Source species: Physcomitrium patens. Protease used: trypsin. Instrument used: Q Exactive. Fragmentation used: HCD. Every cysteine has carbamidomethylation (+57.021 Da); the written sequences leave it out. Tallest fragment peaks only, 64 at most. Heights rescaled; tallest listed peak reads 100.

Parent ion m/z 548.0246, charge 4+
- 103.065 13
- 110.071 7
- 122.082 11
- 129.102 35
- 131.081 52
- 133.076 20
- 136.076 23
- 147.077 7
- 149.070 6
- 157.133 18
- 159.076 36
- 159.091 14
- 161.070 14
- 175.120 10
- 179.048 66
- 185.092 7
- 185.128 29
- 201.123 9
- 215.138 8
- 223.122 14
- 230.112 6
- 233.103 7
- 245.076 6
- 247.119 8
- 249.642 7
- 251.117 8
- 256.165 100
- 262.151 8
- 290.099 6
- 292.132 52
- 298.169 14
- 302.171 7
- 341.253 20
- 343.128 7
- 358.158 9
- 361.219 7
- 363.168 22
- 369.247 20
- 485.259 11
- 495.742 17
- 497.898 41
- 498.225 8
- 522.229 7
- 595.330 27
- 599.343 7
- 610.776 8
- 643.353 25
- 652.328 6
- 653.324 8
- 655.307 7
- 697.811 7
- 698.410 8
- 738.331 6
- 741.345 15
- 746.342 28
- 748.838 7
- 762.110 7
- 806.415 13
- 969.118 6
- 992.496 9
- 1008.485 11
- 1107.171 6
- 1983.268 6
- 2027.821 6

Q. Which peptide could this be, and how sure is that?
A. KLEDIVPSSHNCDVPHVSR [99%]

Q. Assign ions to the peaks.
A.
110.07 → imm(H)
175.12 → y1
249.64 → y4^2+
262.15 → y2
298.17 → y5^2+
361.22 → y3
485.26 → b9^2+
497.90 → y13^3+
595.33 → y5
599.34 → b5
610.78 → y10^2+
697.81 → y12^2+
698.41 → b6
746.34 → y13^2+

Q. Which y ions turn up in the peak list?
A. y1, y2, y3, y4, y5, y10, y12 and y13.

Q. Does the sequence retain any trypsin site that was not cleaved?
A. 1 found, after K1.